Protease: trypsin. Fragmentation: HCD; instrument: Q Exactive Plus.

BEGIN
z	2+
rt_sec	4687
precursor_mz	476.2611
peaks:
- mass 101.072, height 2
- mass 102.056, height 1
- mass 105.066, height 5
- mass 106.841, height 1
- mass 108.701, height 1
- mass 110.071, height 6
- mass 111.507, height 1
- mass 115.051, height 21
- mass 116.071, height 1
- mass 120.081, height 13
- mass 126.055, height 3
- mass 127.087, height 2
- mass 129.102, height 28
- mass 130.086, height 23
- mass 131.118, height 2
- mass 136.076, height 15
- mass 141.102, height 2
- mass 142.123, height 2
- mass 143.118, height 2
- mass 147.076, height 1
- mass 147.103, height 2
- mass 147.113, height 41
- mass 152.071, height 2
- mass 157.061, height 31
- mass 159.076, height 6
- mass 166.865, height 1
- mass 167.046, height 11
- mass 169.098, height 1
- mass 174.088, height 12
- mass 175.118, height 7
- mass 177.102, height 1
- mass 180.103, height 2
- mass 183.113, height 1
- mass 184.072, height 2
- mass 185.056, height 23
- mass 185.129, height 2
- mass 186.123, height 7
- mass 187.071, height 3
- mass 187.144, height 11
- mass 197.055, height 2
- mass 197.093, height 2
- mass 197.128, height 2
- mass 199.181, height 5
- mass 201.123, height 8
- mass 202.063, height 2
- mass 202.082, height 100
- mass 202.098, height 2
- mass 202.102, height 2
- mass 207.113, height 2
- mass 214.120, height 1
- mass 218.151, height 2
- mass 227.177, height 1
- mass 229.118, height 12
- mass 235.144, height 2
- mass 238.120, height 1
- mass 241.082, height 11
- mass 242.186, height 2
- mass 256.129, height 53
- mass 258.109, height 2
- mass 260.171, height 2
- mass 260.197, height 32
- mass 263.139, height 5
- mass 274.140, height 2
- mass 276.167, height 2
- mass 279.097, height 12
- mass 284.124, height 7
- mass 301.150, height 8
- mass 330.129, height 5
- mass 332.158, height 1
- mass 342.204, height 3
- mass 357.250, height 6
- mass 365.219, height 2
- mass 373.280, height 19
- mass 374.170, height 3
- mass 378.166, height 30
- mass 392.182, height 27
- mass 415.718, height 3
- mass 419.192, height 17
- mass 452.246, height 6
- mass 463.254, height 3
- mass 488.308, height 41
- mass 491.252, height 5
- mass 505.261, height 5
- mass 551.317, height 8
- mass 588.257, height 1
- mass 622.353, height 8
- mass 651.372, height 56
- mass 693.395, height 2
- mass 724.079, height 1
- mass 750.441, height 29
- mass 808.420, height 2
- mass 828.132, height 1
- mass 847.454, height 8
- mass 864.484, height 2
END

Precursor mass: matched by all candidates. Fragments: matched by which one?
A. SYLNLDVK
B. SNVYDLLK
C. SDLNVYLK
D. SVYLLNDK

Choice B (SNVYDLLK). Matches among the b and y ions: 2 for A, 9 for B, 3 for C and 3 for D.

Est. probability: 0.99
Assignments:
* 147.113 = y1
* 260.197 = y2
* 373.280 = y3
* 488.308 = y4
* 651.372 = y5
* 750.441 = y6
* 864.484 = y7
* 202.082 = b2
* 301.150 = b3
* 129.102 = y1-18
* 130.086 = y1-17
* 242.186 = y2-18
* 847.454 = y7-17
* 184.072 = b2-18
* 185.056 = b2-17
* 284.124 = b3-17
* 174.088 = a2
* 186.123 = int NV-28
* 199.181 = int LL-28
* 201.123 = int DL-28
* 214.120 = int NV
* 227.177 = int LL
* 229.118 = int DL
* 235.144 = int VY-28
* 263.139 = int VY
* 279.097 = int YD
* 342.204 = int DLL
* 378.166 = int VYD
* 392.182 = int YDL
* 491.252 = int VYDL
* 136.076 = imm(Y)